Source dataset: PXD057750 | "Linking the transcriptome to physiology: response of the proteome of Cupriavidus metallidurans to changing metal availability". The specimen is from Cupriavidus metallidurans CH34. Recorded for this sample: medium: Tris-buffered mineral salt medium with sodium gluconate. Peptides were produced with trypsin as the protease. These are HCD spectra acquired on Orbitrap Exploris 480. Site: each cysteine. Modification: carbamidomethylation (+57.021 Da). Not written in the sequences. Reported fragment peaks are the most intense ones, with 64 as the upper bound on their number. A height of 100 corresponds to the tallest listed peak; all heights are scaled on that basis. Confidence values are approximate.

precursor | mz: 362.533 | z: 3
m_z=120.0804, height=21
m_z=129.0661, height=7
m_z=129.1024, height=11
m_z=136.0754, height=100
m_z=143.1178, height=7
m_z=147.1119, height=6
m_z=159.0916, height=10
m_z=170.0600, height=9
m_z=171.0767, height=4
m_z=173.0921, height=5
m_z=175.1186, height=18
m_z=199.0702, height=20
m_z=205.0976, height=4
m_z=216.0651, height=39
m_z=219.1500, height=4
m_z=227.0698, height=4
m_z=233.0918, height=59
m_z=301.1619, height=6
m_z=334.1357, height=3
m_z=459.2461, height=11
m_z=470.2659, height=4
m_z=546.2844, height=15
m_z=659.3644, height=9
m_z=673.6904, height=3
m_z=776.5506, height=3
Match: GAQGLLSFHR 0.99
Modified residues: none
Formula: C48H76N16O13
Explained intensity: 22%
Bond coverage: 5 of 9
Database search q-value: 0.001
From protein: DNA ligase (ligA, Q1LNG5)
Taxon: Cupriavidus metallidurans
Measured neutral mass: 1084.577 Da
Order not shown by the fragments: G1-A2, Q3-L5, F8-H9
Matched peaks: 120.0804 = immonium F, 175.1186 = y1, 546.2844 = y4, 459.2461 = y3, 659.3644 = y5, 129.0661 = b2, 470.2659 = y8-H2O 2+